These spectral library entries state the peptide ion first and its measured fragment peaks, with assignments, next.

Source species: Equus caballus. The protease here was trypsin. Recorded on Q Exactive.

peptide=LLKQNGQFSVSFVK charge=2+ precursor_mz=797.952
110.071 26
120.081 27 Imm-F
129.102 100 y1-H2O
130.086 11 y1-NH3
147.112 25 y1
149.023 12
177.102 14
187.144 14
199.180 23 a2
205.096 18
215.138 13
227.175 8 b2
242.186 9 internal LK
246.181 13 y2
288.133 35
306.144 41
393.247 7 y3
401.217 19
419.228 12
480.280 19 y4
483.329 12 b4
507.258 8
644.319 8
645.317 8
647.900 11
666.380 7 y6
684.866 38 y12++
741.404 8 y13++
789.440 15 prec-NH3++
813.447 8 y7
846.430 9
998.529 14 y9
1074.503 26
1075.505 44
1112.571 27 y10
1173.562 9
1174.573 22
1223.605 18 y11-NH3
1240.628 21 y11
1368.715 8 y12
Match confidence: 99%